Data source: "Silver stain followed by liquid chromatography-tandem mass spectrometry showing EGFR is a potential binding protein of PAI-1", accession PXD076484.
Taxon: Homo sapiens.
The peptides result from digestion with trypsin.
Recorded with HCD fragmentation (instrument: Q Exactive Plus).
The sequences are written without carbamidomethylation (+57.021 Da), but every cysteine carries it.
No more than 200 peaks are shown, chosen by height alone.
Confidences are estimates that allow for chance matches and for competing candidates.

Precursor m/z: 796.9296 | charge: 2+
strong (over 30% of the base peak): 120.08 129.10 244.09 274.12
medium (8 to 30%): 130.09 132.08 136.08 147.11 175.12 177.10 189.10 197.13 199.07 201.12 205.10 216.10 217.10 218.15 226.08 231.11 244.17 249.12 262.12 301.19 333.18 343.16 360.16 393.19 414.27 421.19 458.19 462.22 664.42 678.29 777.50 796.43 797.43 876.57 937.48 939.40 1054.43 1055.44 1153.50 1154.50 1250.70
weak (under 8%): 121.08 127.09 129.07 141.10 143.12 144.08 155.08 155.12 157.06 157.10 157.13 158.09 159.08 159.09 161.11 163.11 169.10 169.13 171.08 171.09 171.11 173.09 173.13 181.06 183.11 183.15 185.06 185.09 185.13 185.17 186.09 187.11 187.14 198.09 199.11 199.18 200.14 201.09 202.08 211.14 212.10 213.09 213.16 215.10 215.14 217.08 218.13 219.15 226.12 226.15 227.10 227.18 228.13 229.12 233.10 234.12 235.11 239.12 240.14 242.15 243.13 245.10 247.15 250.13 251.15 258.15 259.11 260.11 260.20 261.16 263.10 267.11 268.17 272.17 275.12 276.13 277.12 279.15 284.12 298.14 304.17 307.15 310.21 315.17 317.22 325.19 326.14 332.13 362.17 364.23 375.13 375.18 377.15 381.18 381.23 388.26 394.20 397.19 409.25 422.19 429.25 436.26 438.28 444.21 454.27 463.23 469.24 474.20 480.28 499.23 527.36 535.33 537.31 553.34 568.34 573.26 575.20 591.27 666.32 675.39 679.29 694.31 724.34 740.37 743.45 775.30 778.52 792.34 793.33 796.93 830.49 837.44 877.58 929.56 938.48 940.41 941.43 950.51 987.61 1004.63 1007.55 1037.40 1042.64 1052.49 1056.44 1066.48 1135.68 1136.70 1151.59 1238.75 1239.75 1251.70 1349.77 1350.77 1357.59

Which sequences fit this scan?
NEVDMQVLHLLGPK
Reliability: 99%

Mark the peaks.
  129.10 y1-H2O
  130.09 y1-NH3
  147.11 y1
  216.10 a2
  226.08 b2-H2O
  226.15 y2-H2O
  244.09 b2
  244.17 y2
  245.10 b2 isotope
  268.17 internal-LGP
  301.19 y3
  315.17 a3
  326.14 b3-NH3
  343.16 b3
  364.23 internal-LHL
  375.13 internal-DMQ
  414.27 y4
  458.19 b4
  527.36 y5
  568.34 y10++
  664.42 y6
  777.50 y7
  796.93 precursor++
  876.57 y8
  877.58 y8 isotope
  987.61 y9-NH3
  1004.63 y9
  1250.70 y11
  1251.70 y11 isotope
  1349.77 y12
  1350.77 y12 isotope